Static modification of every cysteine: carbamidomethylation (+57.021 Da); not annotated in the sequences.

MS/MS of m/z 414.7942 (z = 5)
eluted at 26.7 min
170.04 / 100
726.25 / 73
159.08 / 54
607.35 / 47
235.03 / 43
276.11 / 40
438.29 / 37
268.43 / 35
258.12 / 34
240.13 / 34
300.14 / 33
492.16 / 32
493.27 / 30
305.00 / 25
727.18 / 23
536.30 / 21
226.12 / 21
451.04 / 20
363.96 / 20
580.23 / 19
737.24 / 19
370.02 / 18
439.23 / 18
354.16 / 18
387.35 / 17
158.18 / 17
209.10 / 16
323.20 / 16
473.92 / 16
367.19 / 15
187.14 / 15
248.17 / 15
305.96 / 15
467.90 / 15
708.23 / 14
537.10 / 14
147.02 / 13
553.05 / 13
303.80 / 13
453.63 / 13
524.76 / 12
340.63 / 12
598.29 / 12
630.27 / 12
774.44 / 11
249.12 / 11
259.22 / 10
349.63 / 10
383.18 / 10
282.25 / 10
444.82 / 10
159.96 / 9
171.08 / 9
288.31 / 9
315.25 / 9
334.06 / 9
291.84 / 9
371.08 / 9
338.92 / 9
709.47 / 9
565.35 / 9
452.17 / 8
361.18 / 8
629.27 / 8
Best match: WATHGAPSDVNAHPHTDEK [99%]
Modified residues: none
Chemical formula: C89H128N28O30
Matched intensity: 23%
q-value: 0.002
From protein: Glutamine--fructose-6-phosphate aminotransferase [isomerizing] (glmS, D6GSZ2)
Position in protein: 74-92
Protein's organism: Filifactor alocis
Identified fragments:
170.04 / 100 "unknown"
726.25 / 73 "y_6"
159.08 / 54 "W immonium"
607.35 / 47 "unknown"
235.03 / 43 "unknown"
276.11 / 40 "y_2"
438.29 / 37 "unknown"
268.43 / 35 "unknown"
258.12 / 34 "b_2"
240.13 / 34 "unknown"
300.14 / 33 "unknown"
492.16 / 32 "y_4"
493.27 / 30 "unknown"
305.00 / 25 "unknown"
727.18 / 23 "y_6 M+1"
536.30 / 21 "unknown"
226.12 / 21 "unknown"
451.04 / 20 "unknown"
363.96 / 20 "unknown"
580.23 / 19 "unknown"
737.24 / 19 "unknown"
370.02 / 18 "unknown"
439.23 / 18 "unknown"
354.16 / 18 "unknown"
387.35 / 17 "unknown"
158.18 / 17 "unknown"
209.10 / 16 "unknown"
323.20 / 16 "unknown"
473.92 / 16 "unknown"
367.19 / 15 "unknown"
187.14 / 15 "unknown"
248.17 / 15 "unknown"
305.96 / 15 "unknown"
467.90 / 15 "unknown"
708.23 / 14 "unknown"
537.10 / 14 "unknown"
147.02 / 13 "y_1"
553.05 / 13 "unknown"
303.80 / 13 "unknown"
453.63 / 13 "unknown"
524.76 / 12 "y_9++"
340.63 / 12 "unknown"
598.29 / 12 "unknown"
630.27 / 12 "unknown"
774.44 / 11 "unknown"
249.12 / 11 "unknown"
259.22 / 10 "unknown"
349.63 / 10 "unknown"
383.18 / 10 "unknown"
282.25 / 10 "unknown"
444.82 / 10 "unknown"
159.96 / 9 "unknown"
171.08 / 9 "unknown"
288.31 / 9 "unknown"
315.25 / 9 "unknown"
334.06 / 9 "unknown"
291.84 / 9 "unknown"
371.08 / 9 "unknown"
338.92 / 9 "unknown"
709.47 / 9 "unknown"
565.35 / 9 "unknown"
452.17 / 8 "unknown"
361.18 / 8 "b_7++"
629.27 / 8 "y_5"

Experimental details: The sample is from Filifactor alocis. Recorded for this sample: material: cells; medium: fastidious anaerobe agar; time: 3 days; extract: tryptic digest (PreOmics iST). Peptides were produced with trypsin as the protease. Fragmentation was carried out by HCD, with Orbitrap Fusion as the instrument. Fragments were measured at unit resolution, so match them within 0.5 m/z.